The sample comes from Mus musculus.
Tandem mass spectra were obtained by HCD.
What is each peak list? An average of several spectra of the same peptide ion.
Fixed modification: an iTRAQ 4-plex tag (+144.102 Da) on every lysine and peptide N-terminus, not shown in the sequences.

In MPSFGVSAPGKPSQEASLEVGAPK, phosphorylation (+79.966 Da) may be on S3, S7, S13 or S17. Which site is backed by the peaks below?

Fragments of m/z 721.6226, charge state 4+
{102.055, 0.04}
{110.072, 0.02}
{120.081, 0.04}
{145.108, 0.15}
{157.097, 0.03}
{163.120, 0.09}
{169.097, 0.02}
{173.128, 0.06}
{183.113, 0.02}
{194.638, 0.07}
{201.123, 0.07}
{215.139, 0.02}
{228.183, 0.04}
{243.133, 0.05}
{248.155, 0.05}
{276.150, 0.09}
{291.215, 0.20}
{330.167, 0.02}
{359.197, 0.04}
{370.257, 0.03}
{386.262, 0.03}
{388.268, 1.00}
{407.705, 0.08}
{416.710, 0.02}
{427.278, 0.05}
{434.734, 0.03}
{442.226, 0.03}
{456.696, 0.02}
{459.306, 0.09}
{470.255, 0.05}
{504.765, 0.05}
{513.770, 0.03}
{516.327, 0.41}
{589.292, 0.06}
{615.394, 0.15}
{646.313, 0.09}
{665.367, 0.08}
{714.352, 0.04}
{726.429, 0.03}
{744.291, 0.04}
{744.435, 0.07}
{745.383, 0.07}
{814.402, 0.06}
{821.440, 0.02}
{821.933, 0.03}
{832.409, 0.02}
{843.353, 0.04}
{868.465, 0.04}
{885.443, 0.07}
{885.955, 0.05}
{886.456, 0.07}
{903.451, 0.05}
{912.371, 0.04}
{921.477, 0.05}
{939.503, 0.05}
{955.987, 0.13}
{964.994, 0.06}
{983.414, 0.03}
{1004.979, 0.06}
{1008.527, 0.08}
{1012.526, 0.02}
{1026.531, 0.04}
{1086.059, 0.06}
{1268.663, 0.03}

b_5 at 744.291 and b_6 at 843.353 can be matched with the modification on S3, but not with it on S7. Ion evidence (b_11(2+) at 714.352, b_5 at 744.291 and b_6 at 843.353) fits S3, not S13. Checked against b_11(2+) at 714.352, b_5 at 744.291 and b_6 at 843.353: S3 fits, no fit for S17. MPS(+79.97)FGVSAPGKPSQEASLEVGAPK, modified at S3.

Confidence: 99%
Labelled peaks: imm E (102.055), imm F (120.081), tag ion (145.108), int(GV) (157.097), int(AP) (169.097), int(SL-28) (173.128), int(SL-18) (183.113), y_2(2+) (194.638), int(SL) (201.123), int(LE-28) (215.139), int(LE) (243.133), a_1 (248.155), b_1 (276.150), y_1 (291.215), int(SLE) (330.167), y_2-18 (370.257), y_2 (388.268), int(PGK) (427.278), b_3-98 (442.226), y_3 (459.306), y_4 (516.327), b_4-98 (589.292), y_5 (615.394), b_5-98 (646.313), b_11-98(2+) (665.367), b_11(2+) (714.352), y_6-18 (726.429), b_5 (744.291), y_6 (744.435), b_6-98 (745.383), b_14-98(2+) (821.440), b_14-98(2+) 13C (821.933), b_7-98 (832.409), b_6 (843.353), b_15-98(2+) (885.955), b_15-98(2+) 13C (886.456), b_8-98 (903.451), b_7-18 (912.371), b_16-98(2+) (921.477), b_17-98(2+) (964.994), b_8-18 (983.414), b_17-18(2+) (1004.979), b_19-98(2+) (1086.059)